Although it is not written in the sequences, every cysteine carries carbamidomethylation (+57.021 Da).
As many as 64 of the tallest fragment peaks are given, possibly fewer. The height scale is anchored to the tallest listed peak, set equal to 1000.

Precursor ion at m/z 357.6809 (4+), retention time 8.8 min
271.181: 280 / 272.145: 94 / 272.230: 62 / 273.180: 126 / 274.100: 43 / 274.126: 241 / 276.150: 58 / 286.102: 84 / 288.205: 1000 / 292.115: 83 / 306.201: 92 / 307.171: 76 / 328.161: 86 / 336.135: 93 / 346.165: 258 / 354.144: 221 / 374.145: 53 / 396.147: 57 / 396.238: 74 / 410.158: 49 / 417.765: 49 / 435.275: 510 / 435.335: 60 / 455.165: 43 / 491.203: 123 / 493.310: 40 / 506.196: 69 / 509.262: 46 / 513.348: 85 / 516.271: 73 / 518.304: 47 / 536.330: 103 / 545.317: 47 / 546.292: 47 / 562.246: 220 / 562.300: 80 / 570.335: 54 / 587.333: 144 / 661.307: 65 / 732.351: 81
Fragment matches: 271.181 y2-NH3, 288.205 y2, 336.135 internal HTD-H2O, 346.165 internal AHH, 354.144 internal HTD, 435.275 y3, 491.203 internal HHTD, 516.271 b5, 732.351 b7
Putative peptide: AVAHHTDCTFIR
How sure: 0.90
Mods: only the fixed ones
Chemical formula: C61H94N20O18S
Calculated monoisotopic mass: 1426.6776 Da
Share of listed intensity explained: 52%
Cleavages seen: 4 of 11
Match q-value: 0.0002
Measured neutral mass: 1426.694 Da

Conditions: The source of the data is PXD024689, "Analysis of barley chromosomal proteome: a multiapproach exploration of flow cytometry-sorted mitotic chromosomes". organism=Hordeum vulgare. The protease used was trypsin. Spectra were acquired on maXis.